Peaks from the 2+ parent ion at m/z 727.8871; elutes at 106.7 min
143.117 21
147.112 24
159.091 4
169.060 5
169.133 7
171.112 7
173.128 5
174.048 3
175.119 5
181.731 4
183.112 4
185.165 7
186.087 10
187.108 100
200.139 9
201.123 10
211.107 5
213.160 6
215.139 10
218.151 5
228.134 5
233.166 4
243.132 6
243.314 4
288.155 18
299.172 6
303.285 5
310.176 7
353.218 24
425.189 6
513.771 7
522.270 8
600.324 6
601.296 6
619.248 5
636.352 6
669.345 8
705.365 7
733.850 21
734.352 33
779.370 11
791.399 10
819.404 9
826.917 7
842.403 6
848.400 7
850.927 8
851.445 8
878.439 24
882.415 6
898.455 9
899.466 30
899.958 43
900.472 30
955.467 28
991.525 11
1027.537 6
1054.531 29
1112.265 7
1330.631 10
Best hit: LGHDVFTQGVITPA
P(correct): 99%
Mods: none
Theoretical neutral mass: 1453.7565 Da
Mass error: +2.1 ppm
Share of listed intensity explained: 31%
Neutral mass: 1453.760 Da
Cleavage: one end was not made by the enzyme
Residues whose order the peaks leave open: L1-G2, H3-V5, T7-Q8, P13-A14
Fragment assignments:
- y2, 187.108
- b10, 1054.531
- b9, 955.467
- a2, 143.117
- y3, 288.155
- b8, 898.455
- b5, 522.270
- b6, 669.345
- b2, 171.112

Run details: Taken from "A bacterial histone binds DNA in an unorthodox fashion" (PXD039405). Experimental condition: organism: Bdellovibrio bacteriovorus; material: cells; extract: whole cell extract; method: Q Exactive, HCD, 120 min gradient. Proteins were cut into peptides with trypsin. Ions fragmented via HCD.